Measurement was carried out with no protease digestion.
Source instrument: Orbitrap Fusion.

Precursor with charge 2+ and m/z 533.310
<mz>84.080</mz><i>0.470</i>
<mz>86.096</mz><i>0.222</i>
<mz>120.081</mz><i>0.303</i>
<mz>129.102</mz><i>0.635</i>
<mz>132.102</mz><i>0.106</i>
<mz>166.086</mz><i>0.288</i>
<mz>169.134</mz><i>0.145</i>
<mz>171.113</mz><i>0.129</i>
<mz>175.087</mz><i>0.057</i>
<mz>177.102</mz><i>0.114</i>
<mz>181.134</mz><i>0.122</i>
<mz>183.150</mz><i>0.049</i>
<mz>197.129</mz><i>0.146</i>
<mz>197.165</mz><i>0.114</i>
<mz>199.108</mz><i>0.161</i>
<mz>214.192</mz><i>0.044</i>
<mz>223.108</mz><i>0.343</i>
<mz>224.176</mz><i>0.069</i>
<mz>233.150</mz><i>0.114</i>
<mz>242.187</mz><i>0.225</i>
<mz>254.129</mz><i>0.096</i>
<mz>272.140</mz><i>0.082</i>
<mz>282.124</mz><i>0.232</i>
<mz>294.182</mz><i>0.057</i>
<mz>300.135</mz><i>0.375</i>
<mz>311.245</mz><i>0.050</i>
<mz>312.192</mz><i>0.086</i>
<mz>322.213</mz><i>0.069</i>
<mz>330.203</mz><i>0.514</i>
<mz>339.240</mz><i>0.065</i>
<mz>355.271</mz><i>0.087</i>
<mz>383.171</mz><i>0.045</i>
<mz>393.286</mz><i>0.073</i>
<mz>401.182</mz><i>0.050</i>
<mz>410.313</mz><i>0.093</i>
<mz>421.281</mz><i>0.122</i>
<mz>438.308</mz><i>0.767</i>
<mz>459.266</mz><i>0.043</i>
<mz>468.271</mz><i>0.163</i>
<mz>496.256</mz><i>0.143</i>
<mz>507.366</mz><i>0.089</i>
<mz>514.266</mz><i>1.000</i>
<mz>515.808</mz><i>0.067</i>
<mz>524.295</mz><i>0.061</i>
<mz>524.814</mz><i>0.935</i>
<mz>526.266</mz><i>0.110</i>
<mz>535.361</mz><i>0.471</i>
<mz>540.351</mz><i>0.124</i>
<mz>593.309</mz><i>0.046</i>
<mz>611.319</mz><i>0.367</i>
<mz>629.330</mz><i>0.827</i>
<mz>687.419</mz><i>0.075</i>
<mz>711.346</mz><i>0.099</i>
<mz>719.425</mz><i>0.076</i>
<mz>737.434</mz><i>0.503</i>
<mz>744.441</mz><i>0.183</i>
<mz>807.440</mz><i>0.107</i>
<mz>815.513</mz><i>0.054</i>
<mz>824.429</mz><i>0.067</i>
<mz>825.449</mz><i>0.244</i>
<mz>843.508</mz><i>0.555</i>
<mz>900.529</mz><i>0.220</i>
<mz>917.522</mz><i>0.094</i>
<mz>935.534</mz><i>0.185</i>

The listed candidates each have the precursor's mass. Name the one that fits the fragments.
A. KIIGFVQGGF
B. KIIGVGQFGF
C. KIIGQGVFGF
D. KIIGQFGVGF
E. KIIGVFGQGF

Option D. How many b and y ions does each candidate match? 8 for A, 8 for B, 10 for C, 12 for D and 8 for E.

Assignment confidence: 0.99
Matched peaks: 843.508 b8 | 84.080 imm. K-NH3 | 223.108 y2 | 120.081 imm. F | 166.086 y1 | 242.187 b2 | 86.096 imm. L/I | 900.529 b9 | 744.441 b7 | 540.351 b5 | 526.266 y5 | 711.346 y7 | 355.271 b3 | 687.419 b6 | 224.176 b2-H2O | 824.429 y8 | 815.513 a8 | 214.192 a2